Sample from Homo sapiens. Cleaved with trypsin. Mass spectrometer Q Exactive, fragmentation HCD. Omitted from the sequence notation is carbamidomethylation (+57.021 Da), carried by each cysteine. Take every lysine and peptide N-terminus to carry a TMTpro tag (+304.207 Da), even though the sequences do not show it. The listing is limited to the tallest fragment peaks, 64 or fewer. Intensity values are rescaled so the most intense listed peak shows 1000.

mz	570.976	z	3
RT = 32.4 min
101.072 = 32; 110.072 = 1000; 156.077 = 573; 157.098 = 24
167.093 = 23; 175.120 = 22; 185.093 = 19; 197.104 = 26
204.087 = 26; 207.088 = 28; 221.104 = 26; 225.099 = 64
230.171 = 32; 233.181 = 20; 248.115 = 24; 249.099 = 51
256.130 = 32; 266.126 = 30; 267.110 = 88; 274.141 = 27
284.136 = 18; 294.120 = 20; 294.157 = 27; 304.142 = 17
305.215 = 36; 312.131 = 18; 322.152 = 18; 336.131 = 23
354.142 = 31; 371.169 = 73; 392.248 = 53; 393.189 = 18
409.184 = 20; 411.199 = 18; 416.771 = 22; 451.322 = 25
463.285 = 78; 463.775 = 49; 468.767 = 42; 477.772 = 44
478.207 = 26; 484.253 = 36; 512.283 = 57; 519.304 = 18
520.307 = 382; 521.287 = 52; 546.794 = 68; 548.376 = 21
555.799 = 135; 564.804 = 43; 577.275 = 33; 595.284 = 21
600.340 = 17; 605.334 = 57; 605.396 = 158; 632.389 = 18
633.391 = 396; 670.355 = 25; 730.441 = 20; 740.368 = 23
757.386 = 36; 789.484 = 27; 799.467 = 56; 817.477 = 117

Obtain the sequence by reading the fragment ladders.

Precursor m/z 570.976 at 3+ works out to 1709.906 Da neutral mass.

Stepping through the y ions from the C-terminus, beginning from water plus a proton (19.018):
y1 156.077: +137.059 = H
y2 284.136: +128.059 = Q
y3 371.169: +87.033 = S
y4 484.253: +113.084 = L/I
y6 670.355: +186.102 = a gap that fits S + V (order open)
y7 757.386: +87.031 = S
MH+ - last y ion: 953.53 = a gap, not read here

b-ion series, N-terminus onward, starting at 1.007 (a proton):
b1 392.248: +391.241 = S with the terminal +304.21
b2 463.285: +71.037 = A
b3 520.307: +57.022 = G
b4 633.391: +113.084 = L/I
b5 730.441: +97.050 = P
b6 817.477: +87.036 = S

Across the two ladders, b 817.477 to the complement of y 757.386: 137.06 = H

The steps fix SAGLPSHS[186.102]LSQH, where a mass stands for residues that they leave open. Any L could be I.

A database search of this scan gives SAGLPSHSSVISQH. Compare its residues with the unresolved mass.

186.102 Da is SV, whose residues add up to 186.100.
Whole peptide: calculated 1709.902 Da, measured 1709.906.

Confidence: 0.99
Ion assignments: 110.07 (Imm-H); 156.08 (y1); 633.39 (b4); 520.31 (b3); 605.40 (a4); 555.80 (b9-H2O^2); 817.48 (b6); 267.11 (y2-NH3); 463.29 (b2); 371.17 (y3); 225.10 (int(SH)); 512.28 (b8-H2O^2); 605.33 (b10-H2O^2); 799.47 (b6-H2O); 392.25 (b1); 521.29 (b8^2); 477.77 (b7^2); 564.80 (b9^2); 468.77 (b7-H2O^2); 757.39 (y7); 305.22 (intact tag); 484.25 (y4); 256.13 (int(SSV-H2O)); 101.07 (Imm-Q); 354.14 (y3-NH3); 266.13 (y2-H2O); 207.09 (int(SH-H2O)); 789.48 (a6); 274.14 (int(SSV)); 197.10 (int(SH-CO)); 670.36 (y6); 157.10 (int(PS-CO)); 595.28 (int(PSHSSV)); 730.44 (b5); 294.12 (int(SHS-H2O)); 409.18 (int(PSHS)); 185.09 (int(PS)); 411.20 (int(HSSV)); 322.15 (int(PSH)); 284.14 (y2); 312.13 (int(SHS)); 304.14 (int(PSH-H2O))